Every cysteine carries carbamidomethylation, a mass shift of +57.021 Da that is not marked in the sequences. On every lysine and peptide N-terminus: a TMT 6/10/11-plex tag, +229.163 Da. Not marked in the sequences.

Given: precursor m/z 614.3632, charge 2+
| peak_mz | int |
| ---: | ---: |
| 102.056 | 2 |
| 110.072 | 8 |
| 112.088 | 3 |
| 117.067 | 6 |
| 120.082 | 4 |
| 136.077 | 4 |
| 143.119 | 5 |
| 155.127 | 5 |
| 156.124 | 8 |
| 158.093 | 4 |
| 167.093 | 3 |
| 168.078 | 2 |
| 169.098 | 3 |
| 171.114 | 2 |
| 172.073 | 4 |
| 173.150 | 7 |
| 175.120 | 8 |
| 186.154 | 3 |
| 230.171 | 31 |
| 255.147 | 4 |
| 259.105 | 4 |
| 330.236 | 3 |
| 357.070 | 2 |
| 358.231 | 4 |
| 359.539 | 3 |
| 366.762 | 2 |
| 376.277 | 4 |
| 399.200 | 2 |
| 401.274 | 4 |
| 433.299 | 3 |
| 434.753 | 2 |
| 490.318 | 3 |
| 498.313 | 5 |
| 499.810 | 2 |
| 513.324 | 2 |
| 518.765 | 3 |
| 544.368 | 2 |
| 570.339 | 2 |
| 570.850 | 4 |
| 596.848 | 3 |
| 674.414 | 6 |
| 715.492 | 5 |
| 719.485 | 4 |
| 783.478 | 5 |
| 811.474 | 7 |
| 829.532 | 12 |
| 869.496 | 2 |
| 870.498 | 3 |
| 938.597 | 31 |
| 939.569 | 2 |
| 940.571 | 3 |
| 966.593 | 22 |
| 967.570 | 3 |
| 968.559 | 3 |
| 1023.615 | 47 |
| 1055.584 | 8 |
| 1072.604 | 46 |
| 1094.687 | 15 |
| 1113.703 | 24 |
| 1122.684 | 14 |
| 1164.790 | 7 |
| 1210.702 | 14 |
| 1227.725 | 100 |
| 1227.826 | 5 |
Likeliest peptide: QKNHGVS, probability 98%
Modified residues: only the fixed ones
Bond coverage: 6 of 6
Precursor neutral mass: 1226.712 Da
Peptide ends: one end was not made by the enzyme
Peak annotations: 110.072 imm H; 230.171 tag ion; 330.236 a1; 358.231 b1; 399.200 y4; 715.492 b2; 829.532 b3; 870.498 y6; 938.597 a4; 966.593 b4; 1023.615 b5; 1094.687 a6; 1122.684 b6; 1227.725 prec

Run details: Taxonomy: Cupriavidus necator H16. Conditions of this sample: strain: H16; material: cells. Proteolysis was carried out with trypsin. Instrument used: Q Exactive. The software merged each recognised isotope cluster into one peak at charge 1.